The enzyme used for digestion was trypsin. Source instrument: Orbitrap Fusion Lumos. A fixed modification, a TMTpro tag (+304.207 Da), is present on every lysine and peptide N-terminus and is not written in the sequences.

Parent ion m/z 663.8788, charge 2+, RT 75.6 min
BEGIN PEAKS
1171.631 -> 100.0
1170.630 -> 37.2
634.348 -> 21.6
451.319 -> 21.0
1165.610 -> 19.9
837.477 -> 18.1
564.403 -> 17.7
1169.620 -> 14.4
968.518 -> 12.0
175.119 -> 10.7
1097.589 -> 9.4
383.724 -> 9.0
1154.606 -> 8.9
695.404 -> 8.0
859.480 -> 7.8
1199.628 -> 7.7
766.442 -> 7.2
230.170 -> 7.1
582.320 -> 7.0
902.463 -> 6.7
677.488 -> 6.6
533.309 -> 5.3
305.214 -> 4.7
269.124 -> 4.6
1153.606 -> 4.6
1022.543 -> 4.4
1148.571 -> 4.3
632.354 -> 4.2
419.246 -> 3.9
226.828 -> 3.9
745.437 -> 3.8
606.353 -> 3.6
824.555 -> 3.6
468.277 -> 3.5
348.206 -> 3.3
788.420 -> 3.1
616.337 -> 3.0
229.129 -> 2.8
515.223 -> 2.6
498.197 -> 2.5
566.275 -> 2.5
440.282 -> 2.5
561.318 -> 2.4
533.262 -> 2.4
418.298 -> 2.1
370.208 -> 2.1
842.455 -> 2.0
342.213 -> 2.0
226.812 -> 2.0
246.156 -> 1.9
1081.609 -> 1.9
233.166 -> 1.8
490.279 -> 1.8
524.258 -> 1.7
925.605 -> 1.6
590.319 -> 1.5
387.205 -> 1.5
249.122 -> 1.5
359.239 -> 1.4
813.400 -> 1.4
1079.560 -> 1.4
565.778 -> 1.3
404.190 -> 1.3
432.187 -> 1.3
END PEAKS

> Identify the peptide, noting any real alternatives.
* YNLAAMIAR (99%)

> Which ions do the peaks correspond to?
mz,ion
175.119,y1
229.129,y2-NH3
246.156,y2
305.214,whole tag
342.213,y3-NH3
359.239,y3
370.208,NLAA internal
387.205,LAAM internal
440.282,a1
468.277,b1
490.279,y4
561.318,y5
582.320,b2
632.354,y6
695.404,b3
745.437,y7
766.442,b4
837.477,b5
842.455,y8-NH3
859.480,y8
968.518,b6
1081.609,b7
Probably co-isolated: NNTPGNYTFILK (3+), giving y1 451.319, y2 564.403, b3 634.348, y3 677.488, b5 788.420, y4 824.555, b6 902.463, y5 925.605